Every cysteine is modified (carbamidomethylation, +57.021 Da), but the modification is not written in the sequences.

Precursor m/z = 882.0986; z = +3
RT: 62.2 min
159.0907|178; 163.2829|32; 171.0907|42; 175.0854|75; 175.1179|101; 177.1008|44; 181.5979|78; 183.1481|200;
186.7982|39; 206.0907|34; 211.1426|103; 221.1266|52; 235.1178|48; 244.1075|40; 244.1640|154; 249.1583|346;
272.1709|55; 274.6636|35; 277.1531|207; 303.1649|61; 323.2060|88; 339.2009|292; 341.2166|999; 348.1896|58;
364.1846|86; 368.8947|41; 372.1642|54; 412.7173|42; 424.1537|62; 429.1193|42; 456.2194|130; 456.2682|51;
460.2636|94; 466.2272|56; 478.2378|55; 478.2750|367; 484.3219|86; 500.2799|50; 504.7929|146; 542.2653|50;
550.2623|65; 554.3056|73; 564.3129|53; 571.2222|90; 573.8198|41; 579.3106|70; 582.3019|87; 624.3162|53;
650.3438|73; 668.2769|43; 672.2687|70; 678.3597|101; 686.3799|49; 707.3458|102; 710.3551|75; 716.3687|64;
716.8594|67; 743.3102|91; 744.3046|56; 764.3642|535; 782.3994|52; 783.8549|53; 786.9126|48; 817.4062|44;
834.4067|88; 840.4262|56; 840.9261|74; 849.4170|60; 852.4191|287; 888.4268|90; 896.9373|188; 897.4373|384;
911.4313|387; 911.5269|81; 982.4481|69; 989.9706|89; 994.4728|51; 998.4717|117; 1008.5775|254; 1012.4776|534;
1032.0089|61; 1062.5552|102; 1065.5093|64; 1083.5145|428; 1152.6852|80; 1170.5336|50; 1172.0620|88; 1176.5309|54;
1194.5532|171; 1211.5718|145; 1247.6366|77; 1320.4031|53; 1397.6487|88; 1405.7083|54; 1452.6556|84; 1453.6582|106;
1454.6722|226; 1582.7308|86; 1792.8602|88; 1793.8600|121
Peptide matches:
* SSKYIAW[Oxidation]PLQGWQATFGGGDHPPK 0.75
Precursor neutral mass: 2643.274 Da
Ion assignments:
immonium W 159.09
internal PL-CO 183.15
internal PL 211.14
internal HP 235.12
internal GW 244.11
y2 244.16
internal YI-CO 249.16
internal YI 277.15
b3 303.16
y3-H2O 323.21
internal PLQ 339.20
y3 341.22
internal YIA 348.19
internal QGW 372.16
y9++ 456.22
y4-H2O 460.26
b4 466.23
y4 478.28
y11++ 542.27
internal YIAW[Oxidation] 550.26
b5 579.31
internal PLQGW 582.30
b11++ 624.32
b6 650.34
y7 707.35
internal PLQGWQ 710.36
y8 764.36
b7-H2O 834.41
b7 852.42
y17-NH3++ 888.43
y17++ 896.94
y17++ M+1 897.44
y9 911.43
y10-H2O 994.47
y10 1012.48
b9 1062.56
y11-H2O 1065.51
y11 1083.51
y12-NH3 1194.55
y12 1211.57
b11 1247.64
y13 1397.65
y14 1454.67
y15 1582.73
y17 1792.86
y17 M+1 1793.86

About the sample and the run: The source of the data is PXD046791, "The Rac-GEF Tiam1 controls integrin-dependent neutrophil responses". The sample derives from Mus musculus. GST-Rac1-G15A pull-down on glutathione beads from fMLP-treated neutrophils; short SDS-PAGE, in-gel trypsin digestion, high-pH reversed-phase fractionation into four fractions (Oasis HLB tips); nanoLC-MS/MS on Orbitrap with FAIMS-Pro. Digest: trypsin. Fragmentation was carried out by HCD, with Orbitrap Fusion Lumos as the instrument.